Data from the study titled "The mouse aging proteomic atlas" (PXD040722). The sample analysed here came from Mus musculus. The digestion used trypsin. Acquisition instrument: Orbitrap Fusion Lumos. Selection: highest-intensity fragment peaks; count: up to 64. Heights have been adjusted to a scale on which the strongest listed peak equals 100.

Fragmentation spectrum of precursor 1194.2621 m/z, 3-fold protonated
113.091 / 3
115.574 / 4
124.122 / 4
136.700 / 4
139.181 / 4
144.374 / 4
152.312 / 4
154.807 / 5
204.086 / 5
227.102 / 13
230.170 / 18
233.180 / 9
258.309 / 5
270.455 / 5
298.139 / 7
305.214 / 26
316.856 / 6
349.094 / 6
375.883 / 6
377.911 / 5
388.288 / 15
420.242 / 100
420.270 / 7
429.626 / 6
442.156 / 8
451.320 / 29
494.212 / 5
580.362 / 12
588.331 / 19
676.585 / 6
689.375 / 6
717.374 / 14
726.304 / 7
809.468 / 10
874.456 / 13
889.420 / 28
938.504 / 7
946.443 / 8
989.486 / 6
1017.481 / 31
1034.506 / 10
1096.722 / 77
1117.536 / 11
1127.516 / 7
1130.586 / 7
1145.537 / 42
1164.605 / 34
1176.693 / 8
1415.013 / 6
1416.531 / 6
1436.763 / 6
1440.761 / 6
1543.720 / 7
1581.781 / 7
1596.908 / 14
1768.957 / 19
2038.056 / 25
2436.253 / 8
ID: (tmtpro)-DPAEGN(deam)GAQPEATPGDGDK(tmtpro)PEETQEK(tmtpro)
How sure: 0.98
Matched intensity: 62% | Cleavages seen: 15 of 25 | Species: Mus musculus | Measured neutral mass: 3579.764 Da | Order not fixed by the main ion series: P2-A3, G5-N6, P10-T13, P14-D16, G17-D18, P20-E21, T23-Q24
Fragment matches: PE internal (227.102); PAE internal (298.139); tag ion (305.214); b1 (420.242); PGDGD internal (442.156); y1 (451.320); y2 (580.362); b3 (588.331); a4 (689.375); b4 (717.374); y4 (809.468); PGDGDK(tmtpro) internal (874.456); b6 (889.420); y5 (938.504); b7 (946.443); a8 (989.486); b8 (1017.481); b9 (1145.537); y7 (1164.605); b13 (1543.720); y8 (1596.908); y10 (1768.957); y13 (2038.056); y17 (2436.253)